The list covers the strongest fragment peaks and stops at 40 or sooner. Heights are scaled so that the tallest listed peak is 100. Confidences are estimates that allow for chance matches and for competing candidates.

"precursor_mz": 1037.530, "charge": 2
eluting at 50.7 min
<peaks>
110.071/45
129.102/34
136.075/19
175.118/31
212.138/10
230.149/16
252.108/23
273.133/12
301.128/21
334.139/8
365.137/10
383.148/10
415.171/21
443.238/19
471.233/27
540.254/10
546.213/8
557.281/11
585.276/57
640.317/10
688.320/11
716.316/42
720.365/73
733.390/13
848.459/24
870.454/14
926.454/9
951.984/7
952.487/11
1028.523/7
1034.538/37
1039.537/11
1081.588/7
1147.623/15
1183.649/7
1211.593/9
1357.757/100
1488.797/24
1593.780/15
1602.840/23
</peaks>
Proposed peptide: AVYHNMPLIWKPGYLDR via the M+1 peak
Reliability: 90%
Elemental formula: C98H145N25O23S
Calculated monoisotopic mass: 2072.0666 Da
Matched intensity: 83%
Bond coverage: 10 of 16
Source protein: Small ribosomal subunit protein mS27 (MRPS27, Q92552)
Precursor neutral mass: 2073.045 Da (M+1 peak)
Residues whose order the peaks leave open: A1-V2, P7-L8, P12-D16
Explained peaks:
m/z 110.071: imm H
m/z 136.075: imm Y
m/z 175.118: y1
m/z 252.108: int. HN
m/z 273.133: int. YH-CO
m/z 301.128: int. YH
m/z 383.148: int. HNM
m/z 415.171: int. YHN
m/z 443.238: a4
m/z 471.233: b4
m/z 546.213: int. YHNM
m/z 557.281: a5
m/z 585.276: b5
m/z 688.320: a6
m/z 716.316: b6
m/z 720.365: y6
m/z 848.459: y7
m/z 870.454: y14++
m/z 926.454: b8
m/z 951.984: y15++
m/z 952.487: y15++ isotope
m/z 1028.523: precursor-NH3++
m/z 1034.538: y8
m/z 1039.537: b9
m/z 1147.623: y9
m/z 1357.757: y11
m/z 1488.797: y12
m/z 1602.840: y13

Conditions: Biological source: Homo sapiens. Experimental condition: strain: HEK293; material: cells; extract: total proteome; method: SILAC labelling; fraction: 12. The protease used was trypsin. Spectra were acquired by HCD fragmentation.